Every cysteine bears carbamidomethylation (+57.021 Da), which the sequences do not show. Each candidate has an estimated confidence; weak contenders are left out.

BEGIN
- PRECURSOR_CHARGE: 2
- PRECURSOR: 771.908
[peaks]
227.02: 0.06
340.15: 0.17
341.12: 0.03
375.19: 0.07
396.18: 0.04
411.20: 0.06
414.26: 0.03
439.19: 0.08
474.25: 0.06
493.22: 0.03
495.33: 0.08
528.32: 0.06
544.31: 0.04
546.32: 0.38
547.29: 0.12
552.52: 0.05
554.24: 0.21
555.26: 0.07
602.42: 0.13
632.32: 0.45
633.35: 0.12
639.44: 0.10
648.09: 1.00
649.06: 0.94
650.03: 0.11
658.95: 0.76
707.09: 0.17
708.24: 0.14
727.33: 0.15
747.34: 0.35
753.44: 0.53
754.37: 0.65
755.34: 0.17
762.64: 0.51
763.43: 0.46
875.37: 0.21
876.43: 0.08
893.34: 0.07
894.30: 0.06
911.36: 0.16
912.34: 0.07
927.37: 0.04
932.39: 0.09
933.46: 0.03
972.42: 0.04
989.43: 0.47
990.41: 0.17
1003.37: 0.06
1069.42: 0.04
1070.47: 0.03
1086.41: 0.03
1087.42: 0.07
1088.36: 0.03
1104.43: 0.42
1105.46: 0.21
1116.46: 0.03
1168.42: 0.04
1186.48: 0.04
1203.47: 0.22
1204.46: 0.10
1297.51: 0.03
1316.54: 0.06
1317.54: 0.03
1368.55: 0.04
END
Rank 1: PEIVDNKDGTVTVR
Estimated confidence: 0.99
Elemental formula: C65H111N19O24
Calculated monoisotopic mass: 1541.8049 Da
Species: Homo sapiens
Termini: one end was not made by the enzyme
Order not fixed by the main ion series: P1-E2, G9-T10, T12-V13
Explained peaks:
m/z 227.02: b2
m/z 340.15: b3
m/z 375.19: y3
m/z 411.20: a4
m/z 439.19: b4
m/z 474.25: y4
m/z 495.33: y9(2+)
m/z 554.24: b5
m/z 555.26: b5 13C
m/z 602.42: y11(2+)
m/z 632.32: y6
m/z 633.35: y6 13C
m/z 658.95: y12(2+)
m/z 747.34: y7
m/z 762.64: p-H2O(2+)
m/z 875.37: y8
m/z 876.43: y8 13C
m/z 893.34: b8-H2O
m/z 911.36: b8
m/z 912.34: b8 13C
m/z 972.42: y9-NH3
m/z 989.43: y9
m/z 990.41: y9 13C
m/z 1069.42: b10
m/z 1086.41: y10-H2O
m/z 1087.42: y10-NH3
m/z 1088.36: y10-NH3 13C
m/z 1104.43: y10
m/z 1105.46: y10 13C
m/z 1168.42: b11
m/z 1186.48: y11-NH3
m/z 1203.47: y11
m/z 1204.46: y11 13C
m/z 1316.54: y12
m/z 1317.54: y12 13C
m/z 1368.55: b13

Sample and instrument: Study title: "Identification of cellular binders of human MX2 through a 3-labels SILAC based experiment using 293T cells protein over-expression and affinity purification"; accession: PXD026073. Organism of origin: Homo sapiens. Proteolysis was carried out with trypsin. These spectra were measured on LTQ Orbitrap Velos. Fragments were measured at unit resolution, so match them within 0.5 m/z.